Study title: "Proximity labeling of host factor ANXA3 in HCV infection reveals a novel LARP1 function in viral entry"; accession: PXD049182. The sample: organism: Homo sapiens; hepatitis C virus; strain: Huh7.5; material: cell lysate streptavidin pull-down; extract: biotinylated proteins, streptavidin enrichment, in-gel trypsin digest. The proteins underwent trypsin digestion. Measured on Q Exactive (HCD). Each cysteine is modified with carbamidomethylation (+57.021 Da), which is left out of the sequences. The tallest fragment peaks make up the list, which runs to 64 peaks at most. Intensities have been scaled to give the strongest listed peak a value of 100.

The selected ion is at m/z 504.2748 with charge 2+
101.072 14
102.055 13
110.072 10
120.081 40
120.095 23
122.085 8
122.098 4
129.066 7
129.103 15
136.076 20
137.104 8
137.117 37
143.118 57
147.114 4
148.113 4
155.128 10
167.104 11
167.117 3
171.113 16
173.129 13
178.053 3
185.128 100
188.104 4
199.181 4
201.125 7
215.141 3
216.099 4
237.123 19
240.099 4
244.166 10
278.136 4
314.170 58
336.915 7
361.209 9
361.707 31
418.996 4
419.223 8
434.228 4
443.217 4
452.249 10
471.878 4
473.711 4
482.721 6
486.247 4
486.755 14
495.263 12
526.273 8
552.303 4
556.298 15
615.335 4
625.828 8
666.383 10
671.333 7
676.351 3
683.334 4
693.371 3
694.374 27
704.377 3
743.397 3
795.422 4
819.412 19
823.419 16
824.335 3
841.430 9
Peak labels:
- y1, 185.128
- y2, 314.170
- y3, 443.217
- y4, 556.298
- y5(2+), 361.707
- y6(2+), 419.223
- b2, 171.113
- b4, 452.249
- b6, 694.374
- b7, 823.419
- y1-H2O, 167.117
- a2, 143.118
- a6, 666.383
- a7, 795.422
- imm(E), 102.055
Sequences that fit:
#1 GLDR[+10.0083]IEER[+10.0083] [0.99]
Modified residues: a heavy SILAC label on R4 and a heavy SILAC label on R8
Calculated monoisotopic mass: 1006.5310 Da
Error: +4.0 ppm
Share of listed intensity explained: 46%
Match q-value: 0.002
Residues the ladder does not order: G1-L2